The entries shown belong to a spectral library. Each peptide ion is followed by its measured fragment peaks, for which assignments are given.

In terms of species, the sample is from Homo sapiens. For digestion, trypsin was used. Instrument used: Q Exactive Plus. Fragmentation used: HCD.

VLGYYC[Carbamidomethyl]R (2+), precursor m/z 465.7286
<pre>
101.071 [10]
102.055 [10]
110.071 [41]
113.071 [10]
120.081 [20]
127.087 [5]
129.066 [4]
129.102 [25]
130.086 [8]
133.043 [16] <Imm-C(cam)>
136.076 [35] <Imm-Y>
141.066 [10]
143.117 [21]
147.113 [12]
157.097 [13]
157.133 [4]
158.092 [12] <y1-NH3>
159.077 [4]
167.081 [4]
171.112 [14]
173.128 [6]
175.119 [42] <y1>
185.092 [15]
185.164 [57] <a2>
187.053 [13]
187.143 [10]
188.071 [4]
197.128 [12]
201.123 [15]
204.080 [43]
213.159 [15] <b2>
215.081 [5]
215.139 [13]
218.150 [6]
232.075 [14]
237.133 [4]
254.113 [9]
260.101 [5]
298.175 [4]
318.123 [9] <y2-NH3>
318.682 [14]
319.107 [11]
369.218 [4]
389.718 [5]
442.277 [9]
446.261 [4]
489.774 [9]
498.211 [10] <y3>
499.300 [32]
538.308 [9]
545.302 [5]
615.341 [17]
636.355 [20]
653.369 [10]
661.272 [5] <y4>
670.355 [9]
701.274 [4] <y5-NH3>
707.392 [11]
718.295 [100] <y5>
758.387 [4]
759.392 [28]
778.431 [19]
830.431 [15]
831.378 [23] <y6>
</pre>
Match probability: 0.99

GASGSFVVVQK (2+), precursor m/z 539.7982
<pre>
101.071 [100] <a2>
110.072 [19]
117.067 [11] <internal-SG-CO>
120.081 [45] <Imm-F>
129.066 [71] <b2>
129.102 [43] <y1-H2O>
130.086 [27] <y1-NH3>
136.076 [58]
143.082 [10]
145.061 [22] <internal-SG>
147.113 [43] <y1>
148.076 [12]
157.134 [11]
171.076 [20]
175.119 [25]
183.113 [19]
193.097 [74]
198.087 [16] <b3-H2O>
199.143 [13] <internal-VV>
201.123 [66]
207.113 [12]
211.109 [11]
214.082 [13] <internal-SGS-H2O>
216.098 [20] <b3>
228.133 [21] <internal-VQ>
229.118 [15]
232.092 [15] <internal-SGS>
240.136 [10]
247.144 [13] <internal-FV>
255.108 [17] <b4-H2O>
257.161 [30] <y2-H2O>
258.144 [56] <y2-NH3>
275.171 [51] <y2>
327.205 [10] <internal-VVQ>
342.142 [10] <b5-H2O>
346.215 [12] <internal-FVV>
361.150 [14]
374.240 [70] <y3>
391.198 [13] <internal-GSFV>
394.739 [9] <y7-H2O(2+)>
433.245 [13] <internal-SFVV>
460.218 [12]
466.763 [17] <y9-H2O(2+)>
473.308 [63] <y4>
478.227 [17]
490.269 [11]
531.274 [9]
532.253 [29]
533.258 [37]
534.255 [38]
559.292 [10]
562.796 [20]
572.377 [59] <y5>
577.304 [11]
687.351 [11] <b8-H2O>
719.442 [39] <y6>
735.326 [10]
736.313 [20]
806.476 [35] <y7>
848.414 [10]
849.399 [25]
857.389 [26]
863.497 [34] <y8>
950.532 [35] <y9>
</pre>
Match probability: 0.99

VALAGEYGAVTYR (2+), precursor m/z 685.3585
<pre>
110.072 [10]
120.081 [100]
127.087 [4]
129.102 [28]
130.086 [7]
136.076 [64] <Imm-Y>
141.102 [4]
143.118 [12] <a2>
147.113 [17]
155.082 [8]
157.134 [8]
158.092 [4] <y1-NH3>
159.076 [8]
169.097 [6]
169.133 [18]
171.113 [28] <b2>
175.119 [24] <y1>
185.128 [9]
186.087 [4]
187.072 [10]
187.108 [7]
197.129 [9]
214.119 [4]
216.098 [7]
217.137 [11]
226.119 [13]
226.155 [10]
227.102 [8]
233.132 [16]
239.175 [8]
244.166 [43]
245.131 [10]
246.158 [14]
250.118 [4]
261.126 [4]
267.149 [4]
279.135 [7]
283.143 [39]
284.196 [11] <b3>
294.181 [6]
295.144 [10]
329.146 [15]
338.182 [4] <y2>
388.220 [18]
391.234 [8]
472.240 [8]
473.243 [11]
513.315 [21]
571.320 [52]
598.295 [4]
642.357 [8]
666.355 [15] <y6>
814.364 [4]
829.421 [23] <y7>
846.447 [10]
958.477 [5]
978.443 [7]
979.453 [8]
1015.484 [39] <y9>
1044.503 [7]
1086.524 [26] <y10>
1108.508 [6]
1199.600 [8] <y11>
1279.592 [4]
</pre>
Match probability: 0.99

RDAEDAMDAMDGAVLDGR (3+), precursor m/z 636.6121
<pre>
101.071 [14]
102.055 [12] <Imm-E>
104.053 [83] <Imm-M>
105.067 [7]
110.071 [53]
116.071 [9]
120.081 [73]
129.102 [25]
130.065 [12]
130.086 [13]
136.076 [100]
143.081 [8]
143.118 [9]
147.113 [26]
159.077 [12] <internal-DA-CO>
159.092 [33]
159.113 [10]
173.128 [22]
175.118 [43] <y1>
187.072 [11] <internal-DA>
187.108 [11]
199.180 [7]
201.123 [33]
214.118 [9]
216.097 [8]
226.118 [9]
227.175 [10]
228.134 [9] <internal-GAV>
232.140 [54] <y2>
235.051 [9]
244.091 [8] <internal-DGA>
244.129 [14]
245.129 [10]
246.182 [7]
247.072 [10] <internal-MD>
249.159 [9]
251.103 [9]
286.140 [9] <internal-LDG>
312.177 [24]
347.168 [9] <y3>
460.255 [12] <y4>
473.275 [8]
559.318 [12] <y5>
587.244 [34] <b5>
658.277 [83] <b6>
687.378 [26] <y7>
756.417 [10]
761.319 [9] <a7>
789.311 [9] <b7>
802.403 [98] <y8>
810.915 [8]
853.589 [7]
860.473 [9]
904.346 [80] <b8>
923.486 [7]
925.563 [13]
926.565 [13]
933.441 [26] <y9>
958.489 [31]
975.389 [50] <b9>
1000.488 [7]
1045.512 [8]
1078.439 [8]
1420.471 [8]
</pre>
Match probability: 0.99